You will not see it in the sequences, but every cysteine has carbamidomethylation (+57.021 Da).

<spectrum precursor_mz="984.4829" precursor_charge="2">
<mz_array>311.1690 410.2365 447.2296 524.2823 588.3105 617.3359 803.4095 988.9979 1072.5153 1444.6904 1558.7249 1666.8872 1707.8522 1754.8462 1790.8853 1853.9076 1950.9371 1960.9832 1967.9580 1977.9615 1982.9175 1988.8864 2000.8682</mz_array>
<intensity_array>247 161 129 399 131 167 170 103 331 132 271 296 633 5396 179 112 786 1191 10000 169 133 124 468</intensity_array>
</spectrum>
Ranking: {"NVPVNPTSSPGDWGLANSR": 0.99}
Modifications: none; Calculated mass: 1966.9497 Da; Share of listed intensity explained: 81%; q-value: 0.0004; Taxon: Mus musculus; Observed mass: 1966.951 Da
Fragment assignments: 311.17 -> b3 | 410.24 -> b4 | 447.23 -> y4 | 524.28 -> b5 | 617.34 -> y6 | 803.41 -> y7 | 1072.52 -> y10 | 1444.69 -> y14 | 1558.72 -> y15 | 1754.85 -> y17 | 1853.91 -> y18 | 1967.96 -> precursor

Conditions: The sample was sourced from Mus musculus. Digestion: trypsin. Data were collected on timsTOF Pro 2. The software merged each recognised isotope cluster into one peak at charge 1.